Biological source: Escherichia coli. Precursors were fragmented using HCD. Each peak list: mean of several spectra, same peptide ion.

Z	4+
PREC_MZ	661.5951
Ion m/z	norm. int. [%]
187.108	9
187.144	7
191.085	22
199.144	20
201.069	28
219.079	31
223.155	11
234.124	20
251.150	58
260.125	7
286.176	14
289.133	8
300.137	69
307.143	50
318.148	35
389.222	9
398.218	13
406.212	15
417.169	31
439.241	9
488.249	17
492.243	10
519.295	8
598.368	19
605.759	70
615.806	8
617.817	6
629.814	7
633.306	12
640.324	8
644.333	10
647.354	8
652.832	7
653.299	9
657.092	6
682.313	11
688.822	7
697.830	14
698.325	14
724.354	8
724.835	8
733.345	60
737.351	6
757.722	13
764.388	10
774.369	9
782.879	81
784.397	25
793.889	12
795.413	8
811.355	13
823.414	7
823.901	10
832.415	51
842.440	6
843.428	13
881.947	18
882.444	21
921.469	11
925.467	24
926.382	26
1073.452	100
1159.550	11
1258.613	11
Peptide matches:
1) TGTLTQDKIVLENHTDISGKTSER (90%)
Monoisotopic mass: 2642.3511 Da; Matched intensity: 8%; Protein: Magnesium-transporting ATPase, P-type 1 (mgtA, P0ABB8); Protein positions: 375-398; Organism: Escherichia coli
Matched peaks: 757.722 is y20^3, 843.428 is y15^2, 793.889 is y14^2, 764.388 is y7, 492.243 is y4, 439.241 is y8^2, 795.413 is y21^3, 615.806 is y11^2, 260.125 is b3, 657.092 is parent-H2O^4, 737.351 is y13^2